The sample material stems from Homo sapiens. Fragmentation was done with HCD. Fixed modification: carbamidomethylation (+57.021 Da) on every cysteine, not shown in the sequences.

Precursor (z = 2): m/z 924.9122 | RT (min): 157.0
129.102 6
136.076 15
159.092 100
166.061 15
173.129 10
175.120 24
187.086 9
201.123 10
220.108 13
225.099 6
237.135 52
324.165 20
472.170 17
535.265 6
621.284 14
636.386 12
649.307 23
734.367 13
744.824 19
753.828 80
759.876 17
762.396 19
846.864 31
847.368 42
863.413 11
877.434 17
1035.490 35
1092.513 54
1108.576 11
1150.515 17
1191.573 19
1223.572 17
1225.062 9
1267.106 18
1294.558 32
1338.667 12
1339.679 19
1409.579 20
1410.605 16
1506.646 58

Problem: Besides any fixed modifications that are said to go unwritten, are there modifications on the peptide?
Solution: None.

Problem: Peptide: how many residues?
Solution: Residue count: 17.

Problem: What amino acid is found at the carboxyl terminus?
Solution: It is arginine (R).

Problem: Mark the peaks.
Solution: y1+ +R (175.120) | y4+ +SLC (535.265) | y5+ +N (649.307) | y6+ +I (762.396) | y9+ +GTD (1035.490) | y10+ +D (1150.515) | y12+ +GS (1294.558) | y13+ +D (1409.579) | y14+ +P (1506.646) | y14++ (753.828) | y15++ +W (846.864) | y14-H2O++ (744.824) | a2+ (129.102) | int(SL-CO) (173.129) | int(SL) (201.123) | int(PDGSD) (472.170) | imm(W) (159.092) | y15++ isotope (847.368)

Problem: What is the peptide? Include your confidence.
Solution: GVWPDGSDGTDINSLCR
Probability correct: 99%
Alternatives: none

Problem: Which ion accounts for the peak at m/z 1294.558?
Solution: m/z 1294.558 is y12+: the last 12 residues (GSDGTDINSLCR), charge 1+.